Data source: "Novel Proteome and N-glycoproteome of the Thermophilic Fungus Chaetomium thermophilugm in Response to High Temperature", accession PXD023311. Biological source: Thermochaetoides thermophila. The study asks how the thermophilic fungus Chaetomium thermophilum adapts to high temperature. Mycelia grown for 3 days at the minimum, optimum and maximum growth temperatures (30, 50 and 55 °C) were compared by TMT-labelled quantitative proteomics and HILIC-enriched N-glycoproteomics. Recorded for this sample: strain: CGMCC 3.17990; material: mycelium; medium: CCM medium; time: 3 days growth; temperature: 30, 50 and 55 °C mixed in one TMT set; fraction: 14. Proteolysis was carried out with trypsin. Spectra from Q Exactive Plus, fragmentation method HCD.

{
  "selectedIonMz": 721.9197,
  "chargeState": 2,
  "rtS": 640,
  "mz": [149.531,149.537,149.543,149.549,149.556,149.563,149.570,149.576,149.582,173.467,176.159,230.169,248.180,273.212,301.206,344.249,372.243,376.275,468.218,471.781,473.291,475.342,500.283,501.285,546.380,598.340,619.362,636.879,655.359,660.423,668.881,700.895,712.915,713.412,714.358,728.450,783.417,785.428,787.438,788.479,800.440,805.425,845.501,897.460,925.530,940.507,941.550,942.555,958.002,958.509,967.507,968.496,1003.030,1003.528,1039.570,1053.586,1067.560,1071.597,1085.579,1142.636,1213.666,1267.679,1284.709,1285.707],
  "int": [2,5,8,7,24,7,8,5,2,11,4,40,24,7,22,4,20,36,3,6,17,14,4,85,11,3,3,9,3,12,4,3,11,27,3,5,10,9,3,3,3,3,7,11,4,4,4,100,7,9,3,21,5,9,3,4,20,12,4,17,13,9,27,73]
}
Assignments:
- 376.275: y1 +K(+229.16)
- 475.342: y2 +V
- 546.380: y3 +A
- 660.423: y4 +N
- 788.479: y5 +Q
- 845.501: y6 +G
- 942.555: y7 +P
- 471.781: y7 2+
- 1071.597: y8 +E
- 1142.636: y9 +A
- 301.206: b1 +(+229.16)-A
- 372.243: b2 +A
- 501.285: b3 +E
- 598.340: b4 +P
- 655.359: b5 +G
- 783.417: b6 +Q
- 897.460: b7 +N
- 968.496: b8 +A
- 1067.560: b9 +V
- 925.530: y7-NH3
- 1053.586: y8-H2O
- 273.212: a1
- 344.249: a2
- 473.291: a3
- 940.507: a8
- 1039.570: a9
- 712.915: parent-H2O 2+
- 713.412: parent-NH3 2+
- 468.218: PGQNA internal
- 230.169: intact tag
Best hit: (+229.16)-AAEPGQNAVK(+229.16), 99%
Chemical formula: C57[13C]8H109N15[15N]2O19 | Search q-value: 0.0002 | Organism: Chaetomium thermophilum | Measured neutral mass: 1441.825 Da